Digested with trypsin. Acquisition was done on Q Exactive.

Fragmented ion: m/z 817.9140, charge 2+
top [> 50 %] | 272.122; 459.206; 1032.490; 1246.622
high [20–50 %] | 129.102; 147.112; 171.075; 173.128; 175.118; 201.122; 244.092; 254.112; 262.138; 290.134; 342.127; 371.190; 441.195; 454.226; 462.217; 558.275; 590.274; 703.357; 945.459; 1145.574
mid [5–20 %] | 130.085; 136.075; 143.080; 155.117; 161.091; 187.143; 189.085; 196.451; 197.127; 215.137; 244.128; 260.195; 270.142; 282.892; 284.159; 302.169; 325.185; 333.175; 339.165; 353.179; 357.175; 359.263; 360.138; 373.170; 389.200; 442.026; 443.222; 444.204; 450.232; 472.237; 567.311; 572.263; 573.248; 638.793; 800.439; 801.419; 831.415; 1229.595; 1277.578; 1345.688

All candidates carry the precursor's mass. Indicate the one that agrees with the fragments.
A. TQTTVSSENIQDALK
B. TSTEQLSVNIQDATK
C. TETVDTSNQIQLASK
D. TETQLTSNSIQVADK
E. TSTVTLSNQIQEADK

The answer is TSTVTLSNQIQEADK, option E.

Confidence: 99%
Explained peaks:
y1	147.11
y2	262.14
y3	333.18
y4	462.22
y5	590.27
y6	703.36
y7	831.42
y8	945.46
y9	1032.49
y10	1145.57
y11	1246.62
y12	1345.69
b2	189.09
b3	290.13
b4	389.20
y1-H2O	129.10
y1-NH3	130.09
y2-H2O	244.13
y4-H2O	444.20
y5-H2O	572.26
y5-NH3	573.25
y11-NH3	1229.60
b2-H2O	171.08
b3-H2O	272.12
b4-H2O	371.19
b5-H2O	472.24
a2	161.09
int TV-CO	173.13
int TL-CO	187.14
int TL-H2O	197.13
int TV	201.12
int TL	215.14
int TVT-H2O	284.16
int TVT	302.17
int LSNQ	443.22